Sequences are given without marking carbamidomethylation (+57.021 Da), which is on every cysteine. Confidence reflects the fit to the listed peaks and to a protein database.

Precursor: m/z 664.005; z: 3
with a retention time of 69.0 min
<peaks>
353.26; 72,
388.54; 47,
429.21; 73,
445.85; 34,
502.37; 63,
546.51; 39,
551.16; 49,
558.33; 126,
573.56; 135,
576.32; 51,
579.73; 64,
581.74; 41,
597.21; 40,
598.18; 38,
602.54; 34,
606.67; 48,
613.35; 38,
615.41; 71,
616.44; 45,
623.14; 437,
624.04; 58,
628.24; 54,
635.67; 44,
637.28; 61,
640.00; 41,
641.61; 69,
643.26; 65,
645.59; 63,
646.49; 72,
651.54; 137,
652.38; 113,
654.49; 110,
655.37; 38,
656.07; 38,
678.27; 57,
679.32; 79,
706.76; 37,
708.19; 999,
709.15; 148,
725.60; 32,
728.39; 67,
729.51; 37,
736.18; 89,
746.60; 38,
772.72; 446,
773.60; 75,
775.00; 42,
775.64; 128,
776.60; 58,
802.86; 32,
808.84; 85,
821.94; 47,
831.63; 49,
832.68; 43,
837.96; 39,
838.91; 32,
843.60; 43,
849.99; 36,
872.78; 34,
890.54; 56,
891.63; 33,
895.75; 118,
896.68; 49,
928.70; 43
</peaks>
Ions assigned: 502.37 = y(4); 573.56 = y(10)++; 623.14 = y(11)++; 708.19 = y(13)++; 772.72 = y(14)++; 895.75 = y(16)++; 576.32 = b(5); 558.33 = b(5)-H2O
Peptide matches:
* EAN[+0.9840]MEGIVTIMGLKPETR 85%
Modifications: deamidation on N3
Theoretical neutral mass: 1988.9911 Da
From protein: Neural cell adhesion molecule 1 (Ncam1, P13595)
Organism: Mus musculus
Precursor neutral mass: 1988.993 Da
Order not shown by the fragments: E1-A2, N3-M4, G6-I7, T9-K14, P15-R18

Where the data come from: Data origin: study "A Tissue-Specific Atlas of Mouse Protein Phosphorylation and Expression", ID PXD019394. The sample was taken from Mus musculus. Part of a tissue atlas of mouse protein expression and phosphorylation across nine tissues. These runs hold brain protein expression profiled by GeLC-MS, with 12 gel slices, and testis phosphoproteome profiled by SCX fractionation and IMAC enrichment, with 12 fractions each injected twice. Sample details: run type: fraction series; material: brain; extract: whole proteome, in-gel tryptic digest; fraction: 2. Cleaved with trypsin. The peptide ions were fragmented by CID; the mass spectrometer was LTQ Orbitrap. Fragment masses are of low resolution, good to about 0.5 m/z.